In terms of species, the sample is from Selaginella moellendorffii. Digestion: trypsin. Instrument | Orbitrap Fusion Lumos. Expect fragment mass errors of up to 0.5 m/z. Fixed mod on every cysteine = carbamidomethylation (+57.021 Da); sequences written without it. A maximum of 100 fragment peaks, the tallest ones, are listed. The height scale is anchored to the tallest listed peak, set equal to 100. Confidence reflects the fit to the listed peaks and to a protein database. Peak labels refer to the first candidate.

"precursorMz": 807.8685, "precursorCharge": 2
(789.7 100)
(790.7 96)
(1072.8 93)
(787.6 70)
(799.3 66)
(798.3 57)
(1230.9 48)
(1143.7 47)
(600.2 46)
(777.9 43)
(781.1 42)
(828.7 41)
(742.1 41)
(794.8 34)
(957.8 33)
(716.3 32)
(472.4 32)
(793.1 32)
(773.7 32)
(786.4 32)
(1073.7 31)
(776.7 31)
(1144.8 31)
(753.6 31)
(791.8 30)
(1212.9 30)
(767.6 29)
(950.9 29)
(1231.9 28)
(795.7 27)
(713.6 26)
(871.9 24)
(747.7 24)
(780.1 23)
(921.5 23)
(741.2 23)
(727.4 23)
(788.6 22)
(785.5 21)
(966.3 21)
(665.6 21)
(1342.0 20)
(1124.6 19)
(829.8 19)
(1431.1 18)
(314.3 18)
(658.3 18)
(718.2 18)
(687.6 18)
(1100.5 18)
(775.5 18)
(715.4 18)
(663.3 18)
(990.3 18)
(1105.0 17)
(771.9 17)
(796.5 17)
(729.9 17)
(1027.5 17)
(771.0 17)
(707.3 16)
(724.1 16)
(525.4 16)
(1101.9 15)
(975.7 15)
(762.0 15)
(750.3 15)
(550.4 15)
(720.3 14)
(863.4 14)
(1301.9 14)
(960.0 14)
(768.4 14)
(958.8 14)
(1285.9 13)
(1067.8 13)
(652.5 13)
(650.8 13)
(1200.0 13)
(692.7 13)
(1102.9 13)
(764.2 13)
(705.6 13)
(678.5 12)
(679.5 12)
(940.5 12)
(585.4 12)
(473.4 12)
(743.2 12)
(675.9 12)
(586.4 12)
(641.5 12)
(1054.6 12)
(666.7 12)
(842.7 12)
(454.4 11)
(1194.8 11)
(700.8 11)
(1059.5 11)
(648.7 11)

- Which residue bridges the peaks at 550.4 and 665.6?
  Delta = 115.2; match: aspartate (D) (residue mass 115.0).

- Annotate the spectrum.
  {"550.4": "y4", "665.6": "y5", "828.7": "y6", "957.8": "y7", "1072.8": "y8", "1143.7": "y9", "1230.9": "y10", "1301.9": "y11", "314.3": "b3", "472.4": "b5", "787.6": "b8", "1342.0": "b12", "454.4": "b5-H2O", "525.4": "b6-H2O", "1194.8": "b11-H2O", "799.3": "precursor-H2O++", "473.4": "b5 iso1", "666.7": "y5 iso1", "788.6": "b8 iso1", "829.8": "y6 iso1", "958.8": "y7 iso1", "1073.7": "y8 iso1", "1144.8": "y9 iso1", "1231.9": "y10 iso1"}

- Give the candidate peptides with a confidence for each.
  1) AIEASADEYDFEVR	99%

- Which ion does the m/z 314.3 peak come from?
  m/z: 314.3 | Ion: b3 | Description: the first 3 residues (AIE), charge 1+